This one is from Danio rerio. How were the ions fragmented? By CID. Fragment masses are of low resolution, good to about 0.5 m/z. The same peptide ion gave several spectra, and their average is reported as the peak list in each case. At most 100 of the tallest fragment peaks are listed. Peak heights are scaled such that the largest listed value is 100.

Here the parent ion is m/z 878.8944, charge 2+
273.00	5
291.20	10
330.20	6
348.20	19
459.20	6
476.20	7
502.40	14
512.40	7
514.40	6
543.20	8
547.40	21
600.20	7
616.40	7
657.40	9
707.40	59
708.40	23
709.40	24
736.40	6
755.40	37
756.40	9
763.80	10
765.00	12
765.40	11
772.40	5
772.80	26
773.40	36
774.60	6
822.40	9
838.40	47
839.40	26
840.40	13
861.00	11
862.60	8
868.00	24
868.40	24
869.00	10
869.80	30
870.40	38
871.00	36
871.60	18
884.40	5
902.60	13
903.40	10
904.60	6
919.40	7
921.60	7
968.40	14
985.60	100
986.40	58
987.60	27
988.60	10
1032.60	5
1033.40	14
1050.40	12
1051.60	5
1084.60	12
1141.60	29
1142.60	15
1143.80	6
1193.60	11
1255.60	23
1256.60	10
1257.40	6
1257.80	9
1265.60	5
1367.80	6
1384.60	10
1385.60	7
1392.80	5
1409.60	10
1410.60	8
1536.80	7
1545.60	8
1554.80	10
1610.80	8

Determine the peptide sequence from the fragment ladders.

The 2+ precursor ion, m/z 878.8944, has neutral mass 1755.774 Da.

With water plus a proton (19.018) as the starting point, the y ladder from the C-terminus reads:
y ion 291.20: +272.18 = a gap, left open
y ion 348.20: +57.00 = G
y ion 476.20: +128.00 = K/Q
y ion 547.40: +71.20 = A
y ion 707.40: +160.00 = a gap (could be C + G, in either order)
y ion 838.40: +131.00 = M
y ion 985.60: +147.20 = F
y ion 1084.60: +99.00 = V
y ion 1141.60: +57.00 = G
y ion 1255.60: +114.00 = N
y ion 1384.60: +129.00 = E
What is left from the last y ion to MH+: 372.18 = a gap consistent with W + W

In the b series, reading runs from the N-terminus and begins at a proton (1.007):
b ion 502.40: +501.39 = a gap, left open
b ion 616.40: +114.00 = N
b ion 772.40: +156.00 = a gap (could be R, or G + V, in either order)
b ion 919.40: +147.00 = F
b ion 1409.60: +490.20 = a gap, left open
b ion 1610.80: +201.20 = a gap (could be N + S, in either order)
End of the b ladder to MH+ - H2O: 127.97 = K/Q

Joining the ladders at b 1610.80 and y 291.20: 144.21 = a gap (could be G + S, in either order)

Combined: <gap 372.18>ENGVFM<gap 160.00>A(K/Q)G<gap 144.21>(K/Q). These steps give only the mass of each gap.

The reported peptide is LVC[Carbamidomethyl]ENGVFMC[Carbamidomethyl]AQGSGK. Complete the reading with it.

The gap of 372.18 is LVC[Carbamidomethyl], calculated 372.183.
The gap of 160.00 is C[Carbamidomethyl], calculated 160.031.
The gap of 144.21 is SG, calculated 144.053.
Calculated mass 1755.774 Da; observed 1755.774 Da.

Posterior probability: 99%
Labelled peaks: 291.20 -> y_3, 330.20 -> y_4-18, 348.20 -> y_4, 459.20 -> y_5-17, 476.20 -> y_5, 502.40 -> b_4, 547.40 -> y_6, 616.40 -> b_5, 707.40 -> y_7, 708.40 -> y_7 isotope, 755.40 -> b_7-17, 756.40 -> b_7-17 isotope, 772.40 -> b_7, 772.80 -> y_14^2, 822.40 -> y_15^2, 838.40 -> y_8, 839.40 -> y_8 isotope, 869.80 -> p-18^2, 919.40 -> b_8, 968.40 -> y_9-17, 985.60 -> y_9, 986.40 -> y_9 isotope, 1032.60 -> b_9-18, 1084.60 -> y_10, 1141.60 -> y_11, 1142.60 -> y_11 isotope, 1193.60 -> b_10-17, 1255.60 -> y_12, 1256.60 -> y_12 isotope, 1367.80 -> y_13-17, 1384.60 -> y_13, 1385.60 -> y_13 isotope, 1392.80 -> b_12-17, 1409.60 -> b_12, 1410.60 -> b_12 isotope, 1536.80 -> b_14-17, 1610.80 -> b_15